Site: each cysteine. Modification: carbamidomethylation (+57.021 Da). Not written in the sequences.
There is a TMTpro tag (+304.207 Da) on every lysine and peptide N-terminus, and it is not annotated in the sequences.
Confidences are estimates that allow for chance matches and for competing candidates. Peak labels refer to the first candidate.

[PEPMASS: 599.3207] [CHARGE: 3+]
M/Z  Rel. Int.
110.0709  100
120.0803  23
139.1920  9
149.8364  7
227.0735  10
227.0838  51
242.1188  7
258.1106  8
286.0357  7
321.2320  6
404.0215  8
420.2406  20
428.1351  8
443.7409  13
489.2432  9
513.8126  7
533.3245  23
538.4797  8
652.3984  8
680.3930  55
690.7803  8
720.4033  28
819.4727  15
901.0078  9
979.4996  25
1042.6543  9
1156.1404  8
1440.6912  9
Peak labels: 720.4033 y6, 819.4727 y7 +V, 979.4996 y8 +C, 420.2406 b1 +D, 533.3245 b2 +L, 680.3930 b3 +F, 489.2432 b5++ +HC, 652.3984 a3, 110.0709 immonium H, 120.0803 immonium F
Top hit: DLFHCVSFTLPR
Confidence: fair, 80%
Other contenders: DLFHCVSFTIPR, speculative, 20%
The sequence fits with Ile and with Leu.
Neutral mass: 1794.940 Da

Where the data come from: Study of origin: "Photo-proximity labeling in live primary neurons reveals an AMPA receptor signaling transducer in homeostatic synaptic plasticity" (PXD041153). Source organism: Rattus norvegicus. Experimental condition: material: primary neurons. Digestion enzyme: trypsin. Note that the instrument was Orbitrap Exploris 480. Processing: isotope clusters collapsed and converted to charge 1; other peaks left as measured.